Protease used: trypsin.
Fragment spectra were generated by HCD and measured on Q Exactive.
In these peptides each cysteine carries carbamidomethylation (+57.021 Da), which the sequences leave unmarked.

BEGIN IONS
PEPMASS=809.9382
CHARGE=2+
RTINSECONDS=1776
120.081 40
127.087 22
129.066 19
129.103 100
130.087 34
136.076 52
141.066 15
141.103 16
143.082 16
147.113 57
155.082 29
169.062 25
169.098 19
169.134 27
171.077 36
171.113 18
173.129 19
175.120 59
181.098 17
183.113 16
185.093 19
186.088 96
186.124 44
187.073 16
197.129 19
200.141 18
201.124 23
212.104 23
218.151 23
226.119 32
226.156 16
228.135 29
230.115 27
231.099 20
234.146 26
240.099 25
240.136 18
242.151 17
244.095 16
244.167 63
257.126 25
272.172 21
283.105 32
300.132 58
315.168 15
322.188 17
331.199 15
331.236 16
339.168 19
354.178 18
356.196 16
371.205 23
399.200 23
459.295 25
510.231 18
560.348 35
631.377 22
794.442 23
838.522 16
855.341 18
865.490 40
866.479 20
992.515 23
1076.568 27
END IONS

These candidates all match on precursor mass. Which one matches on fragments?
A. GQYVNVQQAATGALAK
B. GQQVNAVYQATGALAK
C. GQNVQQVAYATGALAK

C: GQNVQQVAYATGALAK. Series b and y, matched ions: 7 for A, 7 for B and 11 for C.

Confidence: 0.99
Fragment ions: 129.103 y1-H2O, 186.088 b2, 300.132 b3, 147.113 y1, 136.076 imm Y, 865.490 y9, 560.348 y6, 130.087 y1-NH3, 283.105 b3-NH3, 230.115 internal-ATG, 459.295 y5, 169.062 b2-NH3, 399.200 b4, 794.442 y8, 218.151 y2, 201.124 y2-NH3, 371.205 a4, 212.104 internal-ATG-H2O, 631.377 y7, 510.231 b5-NH3, 200.141 y2-H2O, 242.151 internal-GAL, 331.236 y3, 356.196 internal-VQQ